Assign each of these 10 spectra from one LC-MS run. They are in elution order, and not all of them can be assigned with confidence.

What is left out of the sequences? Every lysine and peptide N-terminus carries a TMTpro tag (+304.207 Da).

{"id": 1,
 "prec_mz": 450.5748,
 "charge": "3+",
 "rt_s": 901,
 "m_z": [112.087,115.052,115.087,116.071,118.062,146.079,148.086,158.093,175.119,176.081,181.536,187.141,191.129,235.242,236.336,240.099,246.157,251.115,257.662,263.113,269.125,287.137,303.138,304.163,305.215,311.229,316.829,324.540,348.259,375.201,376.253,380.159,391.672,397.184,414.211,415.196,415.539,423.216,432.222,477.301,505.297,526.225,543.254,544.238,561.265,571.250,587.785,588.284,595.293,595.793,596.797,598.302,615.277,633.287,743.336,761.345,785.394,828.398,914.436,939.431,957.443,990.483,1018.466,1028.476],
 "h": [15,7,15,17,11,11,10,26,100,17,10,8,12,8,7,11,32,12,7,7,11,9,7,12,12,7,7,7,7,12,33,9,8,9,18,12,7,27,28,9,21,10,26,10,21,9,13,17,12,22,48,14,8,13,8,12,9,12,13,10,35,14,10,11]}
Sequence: AEQREQER (0.95)
Annotated peaks: immonium R-NH3 = 112.087; y1-NH3 = 158.093; y1 = 175.119; y2-NH3 = 287.137; y2 = 304.163; intact tag = 305.215; a1 = 348.259; b1 = 376.253; y3-H2O = 414.211; y3-NH3 = 415.196; y6^2 = 423.216; y3 = 432.222; a2 = 477.301; b2 = 505.297; y4-H2O = 543.254; y4-NH3 = 544.238; y4 = 561.265; y6-NH3 = 828.398; y7-NH3 = 957.443

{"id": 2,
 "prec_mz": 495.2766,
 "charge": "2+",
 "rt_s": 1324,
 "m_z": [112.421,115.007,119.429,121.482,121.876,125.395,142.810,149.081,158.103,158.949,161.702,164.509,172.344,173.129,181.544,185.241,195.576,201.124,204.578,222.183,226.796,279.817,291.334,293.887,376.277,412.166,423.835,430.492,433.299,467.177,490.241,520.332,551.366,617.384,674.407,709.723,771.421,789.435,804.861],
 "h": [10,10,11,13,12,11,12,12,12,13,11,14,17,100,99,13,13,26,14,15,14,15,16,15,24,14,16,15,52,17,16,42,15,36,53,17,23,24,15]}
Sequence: not identified

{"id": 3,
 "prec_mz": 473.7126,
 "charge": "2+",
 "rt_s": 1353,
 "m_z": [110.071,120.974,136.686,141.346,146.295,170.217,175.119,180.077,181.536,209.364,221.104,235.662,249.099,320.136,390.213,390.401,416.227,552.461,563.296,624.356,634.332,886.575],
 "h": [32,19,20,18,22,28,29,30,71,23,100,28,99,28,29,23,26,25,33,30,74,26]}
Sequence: no peptide assigned

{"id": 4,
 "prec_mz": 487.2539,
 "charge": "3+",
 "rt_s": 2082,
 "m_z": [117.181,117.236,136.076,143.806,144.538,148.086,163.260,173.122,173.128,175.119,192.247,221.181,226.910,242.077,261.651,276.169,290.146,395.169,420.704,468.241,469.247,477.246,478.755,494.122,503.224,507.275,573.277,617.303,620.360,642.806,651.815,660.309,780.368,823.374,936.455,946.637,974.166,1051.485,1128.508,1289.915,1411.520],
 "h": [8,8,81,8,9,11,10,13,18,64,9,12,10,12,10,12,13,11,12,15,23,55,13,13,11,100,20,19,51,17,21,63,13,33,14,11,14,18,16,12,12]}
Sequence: SDLYSSGRDR (0.75)
Annotated peaks: immonium Y = 136.076; y1 = 175.119; y2 = 290.146; y7^2 = 420.704; y8-H2O^2 = 468.241; y8^2 = 477.246; b2 = 507.275; y5-NH3 = 573.277; b3 = 620.360; y6-NH3 = 660.309; y7-NH3 = 823.374; y8-NH3 = 936.455; y9-NH3 = 1051.485

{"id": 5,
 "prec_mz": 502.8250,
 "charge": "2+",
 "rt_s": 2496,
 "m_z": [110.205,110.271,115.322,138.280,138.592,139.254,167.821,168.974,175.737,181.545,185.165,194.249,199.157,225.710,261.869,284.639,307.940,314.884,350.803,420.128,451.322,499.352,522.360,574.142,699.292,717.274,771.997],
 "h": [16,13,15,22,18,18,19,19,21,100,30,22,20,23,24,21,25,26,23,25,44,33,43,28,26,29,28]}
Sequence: no reliable match

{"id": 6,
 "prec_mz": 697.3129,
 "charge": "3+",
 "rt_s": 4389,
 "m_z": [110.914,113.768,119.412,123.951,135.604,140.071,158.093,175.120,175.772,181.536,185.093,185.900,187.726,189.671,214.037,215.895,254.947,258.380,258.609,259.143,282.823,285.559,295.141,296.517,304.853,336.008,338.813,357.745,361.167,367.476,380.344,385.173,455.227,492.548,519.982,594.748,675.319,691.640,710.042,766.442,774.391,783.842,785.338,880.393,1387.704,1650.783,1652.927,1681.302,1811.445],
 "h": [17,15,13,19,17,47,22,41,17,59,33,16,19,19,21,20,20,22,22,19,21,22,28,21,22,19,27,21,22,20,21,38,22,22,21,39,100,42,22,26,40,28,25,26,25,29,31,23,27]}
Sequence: no reliable match

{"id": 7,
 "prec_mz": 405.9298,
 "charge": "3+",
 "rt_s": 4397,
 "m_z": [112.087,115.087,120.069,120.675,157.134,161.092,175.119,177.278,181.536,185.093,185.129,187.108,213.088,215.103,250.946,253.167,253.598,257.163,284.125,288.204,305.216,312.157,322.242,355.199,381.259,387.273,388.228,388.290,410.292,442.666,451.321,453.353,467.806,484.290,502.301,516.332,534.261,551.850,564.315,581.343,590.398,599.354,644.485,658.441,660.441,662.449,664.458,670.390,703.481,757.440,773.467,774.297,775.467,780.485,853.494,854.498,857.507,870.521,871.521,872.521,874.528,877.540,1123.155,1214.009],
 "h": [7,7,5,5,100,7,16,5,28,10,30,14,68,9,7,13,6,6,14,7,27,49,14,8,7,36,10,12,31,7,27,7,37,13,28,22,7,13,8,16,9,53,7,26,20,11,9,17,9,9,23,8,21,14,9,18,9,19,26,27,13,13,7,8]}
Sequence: unidentified

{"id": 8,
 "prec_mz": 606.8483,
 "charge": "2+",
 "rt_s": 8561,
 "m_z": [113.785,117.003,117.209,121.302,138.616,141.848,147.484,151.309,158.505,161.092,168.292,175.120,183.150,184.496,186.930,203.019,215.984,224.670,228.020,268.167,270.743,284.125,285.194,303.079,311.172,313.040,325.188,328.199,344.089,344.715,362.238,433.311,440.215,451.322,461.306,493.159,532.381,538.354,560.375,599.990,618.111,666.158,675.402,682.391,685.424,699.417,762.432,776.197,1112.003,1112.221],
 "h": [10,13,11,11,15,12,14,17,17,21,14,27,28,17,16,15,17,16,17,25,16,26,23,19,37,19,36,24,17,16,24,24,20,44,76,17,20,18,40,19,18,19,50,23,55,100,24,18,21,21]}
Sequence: unknown

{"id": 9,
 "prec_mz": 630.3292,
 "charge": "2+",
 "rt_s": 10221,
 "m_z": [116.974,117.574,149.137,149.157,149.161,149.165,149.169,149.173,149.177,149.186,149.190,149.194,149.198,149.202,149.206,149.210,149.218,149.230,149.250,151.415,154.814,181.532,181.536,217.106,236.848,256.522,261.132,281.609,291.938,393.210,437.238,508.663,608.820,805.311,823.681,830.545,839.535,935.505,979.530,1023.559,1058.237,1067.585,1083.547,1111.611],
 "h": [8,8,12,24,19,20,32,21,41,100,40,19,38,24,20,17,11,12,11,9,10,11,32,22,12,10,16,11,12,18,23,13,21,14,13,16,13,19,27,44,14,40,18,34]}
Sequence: none found

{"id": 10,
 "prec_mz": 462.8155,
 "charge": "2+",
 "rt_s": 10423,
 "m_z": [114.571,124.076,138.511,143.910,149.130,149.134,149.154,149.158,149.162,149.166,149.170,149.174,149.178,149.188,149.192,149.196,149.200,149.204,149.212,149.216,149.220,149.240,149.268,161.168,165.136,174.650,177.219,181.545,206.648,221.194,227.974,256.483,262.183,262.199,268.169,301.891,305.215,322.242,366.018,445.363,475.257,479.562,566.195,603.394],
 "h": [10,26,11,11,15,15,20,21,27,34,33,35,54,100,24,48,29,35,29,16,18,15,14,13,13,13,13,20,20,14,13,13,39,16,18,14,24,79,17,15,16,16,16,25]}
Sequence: no confident match

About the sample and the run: Source species: Mus musculus. Recorded for this sample: strain: Ts65Dn x B6C3F1 offspring; material: cerebral cortex synaptic fraction; extract: Triton-insoluble synaptic fraction. The digest was prepared with trypsin. The peptides were measured on Orbitrap Fusion.